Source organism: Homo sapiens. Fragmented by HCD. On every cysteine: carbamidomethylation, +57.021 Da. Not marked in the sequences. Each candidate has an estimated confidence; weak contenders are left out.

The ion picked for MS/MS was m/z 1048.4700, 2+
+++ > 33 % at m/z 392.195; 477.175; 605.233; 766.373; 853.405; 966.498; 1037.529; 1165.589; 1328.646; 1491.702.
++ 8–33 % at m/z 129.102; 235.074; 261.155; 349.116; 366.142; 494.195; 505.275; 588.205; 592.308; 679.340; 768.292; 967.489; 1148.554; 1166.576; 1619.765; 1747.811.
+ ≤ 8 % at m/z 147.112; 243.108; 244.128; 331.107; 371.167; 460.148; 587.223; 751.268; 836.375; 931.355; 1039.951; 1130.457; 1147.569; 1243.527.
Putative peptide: M[Oxidation]SNQQYYQALSSSSIMNK
Confidence: 99%
Competing matches: nothing close
PTMs: oxidation on M1
Monoisotopic mass: 2094.9350 Da
Explained intensity: 94%
Cleavages seen: 16 of 17
Protein match: Tropomodulin-1 (TMOD1, P28289)
Species: Homo sapiens
Neutral mass: 2094.925 Da
Order not fixed by the main ion series: M1-S2
Explained peaks: y8 at 853.405; y12 at 1328.646; y10 at 1037.529; y3 at 392.195; y11 at 1165.589; y13 at 1491.702; y9 at 966.498; y7 at 766.373; b5 at 605.233; b4 at 477.175; b2 at 235.074; y2 at 261.155; y6 at 679.340; b6 at 768.292; y5 at 592.308; y14 at 1619.765; b3 at 349.116; y11-NH3 at 1148.554; b5-NH3 at 588.205; y4 at 505.275; y1-H2O at 129.102; y15 at 1747.811; b6-NH3 at 751.268; b4-NH3 at 460.148; internal-NQ at 243.108; b10 at 1243.527; b7 at 931.355; y8-NH3 at 836.375; y11-H2O at 1147.569; b3-H2O at 331.107; y2-NH3 at 244.128; b9 at 1130.457; b5-H2O at 587.223; internal-NQQ at 371.167; y1 at 147.112; precursor-NH3^2+ at 1039.951